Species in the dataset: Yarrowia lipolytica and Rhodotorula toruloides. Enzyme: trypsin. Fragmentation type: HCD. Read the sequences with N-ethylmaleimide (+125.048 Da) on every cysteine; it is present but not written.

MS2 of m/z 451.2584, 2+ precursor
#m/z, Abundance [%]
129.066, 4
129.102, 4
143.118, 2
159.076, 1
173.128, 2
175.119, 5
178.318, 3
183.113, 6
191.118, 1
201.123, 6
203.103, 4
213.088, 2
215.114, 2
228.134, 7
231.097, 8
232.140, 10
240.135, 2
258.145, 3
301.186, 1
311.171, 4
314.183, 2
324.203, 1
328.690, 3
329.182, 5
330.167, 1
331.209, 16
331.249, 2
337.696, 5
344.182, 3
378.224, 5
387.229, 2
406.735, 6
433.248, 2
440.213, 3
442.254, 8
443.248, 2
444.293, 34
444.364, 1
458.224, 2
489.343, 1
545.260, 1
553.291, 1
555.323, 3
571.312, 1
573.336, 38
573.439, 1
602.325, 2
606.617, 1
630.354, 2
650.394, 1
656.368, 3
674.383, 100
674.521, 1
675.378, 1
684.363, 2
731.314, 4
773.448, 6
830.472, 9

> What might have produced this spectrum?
{"AGVTEIVGR": 0.99}

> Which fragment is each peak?
y6 = 674.38 | y5 = 573.34 | y4 = 444.29 | y3 = 331.21 | y2 = 232.14 | y8 = 830.47 | precursor-H2O++ = 442.25 | TE internal = 231.10 | b3 = 228.13 | VT-H2O internal = 183.11 | y7 = 773.45 | VT internal = 201.12 | y8-H2O++ = 406.74 | y6++ = 337.70 | y1 = 175.12 | b4 = 329.18 | y7-H2O++ = 378.22 | b4-H2O = 311.17 | b2 = 129.07 | TE-CO internal = 203.10 | b5-H2O = 440.21 | y6-H2O++ = 328.69 | TEI internal = 344.18 | y6-H2O = 656.37 | GVT internal = 258.15 | y5-H2O = 555.32 | b5 = 458.22 | VT-CO internal = 173.13 | y7++ = 387.23 | TE-H2O internal = 213.09 | y3-NH3 = 314.18 | GVT-H2O internal = 240.14 | VTEI internal = 443.25 | y2-NH3 = 215.11 | a4 = 301.19 | VTE internal = 330.17 | b6 = 571.31

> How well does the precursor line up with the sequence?
m/z (calc) = 451.2587; error = -0.7 ppm.

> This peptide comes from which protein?
RHTO0S08e01354g1_1 (RHTO0S_08e01354g, A0A061B921, Rhodotorula toruloides), residues 755 to 763 (shared; other genes: 3).

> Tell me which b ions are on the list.
b2, b3, b4, b5 and b6.